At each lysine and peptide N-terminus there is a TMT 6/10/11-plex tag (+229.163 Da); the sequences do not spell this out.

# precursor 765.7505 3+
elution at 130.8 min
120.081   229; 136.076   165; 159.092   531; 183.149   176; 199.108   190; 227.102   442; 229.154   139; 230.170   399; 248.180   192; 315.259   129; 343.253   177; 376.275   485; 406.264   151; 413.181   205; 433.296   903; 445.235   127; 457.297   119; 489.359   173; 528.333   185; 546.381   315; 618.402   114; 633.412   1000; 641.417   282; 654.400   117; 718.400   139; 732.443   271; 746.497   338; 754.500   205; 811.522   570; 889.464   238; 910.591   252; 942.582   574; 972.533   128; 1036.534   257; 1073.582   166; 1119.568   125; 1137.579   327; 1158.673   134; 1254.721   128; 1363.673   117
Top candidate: IM[+15.9949]LDNGFTPEWISLGK (0.99)
Modifications: oxidation on M2
Chemical formula: C100[13C]8H169N21[15N]2O29S
Calculated monoisotopic mass: 2294.2386 Da
Cleavages seen: 11 of 15
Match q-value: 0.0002
Observed mass: 2294.230 Da
Assignments: {"633.412": "y4", "433.296": "y2", "159.092": "W immonium", "376.275": "y1", "227.102": "int(PE)", "230.170": "intact tag", "746.497": "y5", "1137.579": "b8", "546.381": "y3", "1036.534": "b7", "889.464": "b6", "120.081": "F immonium", "413.181": "int(PEW)", "199.108": "int(TP)", "343.253": "b1", "1073.582": "b8-CH4SO", "718.400": "b4", "1158.673": "y8", "315.259": "a1", "972.533": "b7-CH4SO", "1119.568": "b8-H2O", "1363.673": "b10", "654.400": "b4-CH4SO"}

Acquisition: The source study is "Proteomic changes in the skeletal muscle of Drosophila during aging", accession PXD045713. Organism(s): Drosophila melanogaster. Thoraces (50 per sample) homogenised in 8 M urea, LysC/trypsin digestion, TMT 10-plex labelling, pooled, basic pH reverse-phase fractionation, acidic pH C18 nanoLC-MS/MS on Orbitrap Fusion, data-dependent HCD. Sample conditions: run type: fraction series; strain: w1118; material: thorax (skeletal muscle), male; mixed conditions: age 1 week and 8 weeks; fraction: 9. Digestion protease: trypsin. Measured on Orbitrap Fusion (HCD).